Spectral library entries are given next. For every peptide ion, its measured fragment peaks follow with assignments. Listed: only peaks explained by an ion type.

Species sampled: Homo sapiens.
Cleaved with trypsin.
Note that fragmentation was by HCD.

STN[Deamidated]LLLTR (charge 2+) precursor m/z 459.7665
161.093	33	a2
171.077	6	b2-18
175.119	7	y1
189.088	36	b2
201.124	16	int. N[Deamidated]L-28
217.082	1	int. TN[Deamidated]
229.119	2	int. N[Deamidated]L
276.168	12	y2
286.104	4	b3-18
304.113	8	b3
330.166	2	int. TN[Deamidated]L
365.730	4	y6(2+)
389.205	6	a4
389.251	30	y3
399.189	2	b4-18
416.254	9	y7(2+)
417.199	5	b4
450.763	29	prec-18(2+)
502.337	57	y4
512.270	1	b5-18
615.423	17	y5
712.440	4	y6-18
713.420	2	y6-17
730.448	100	y6
Confidence in the match: 99%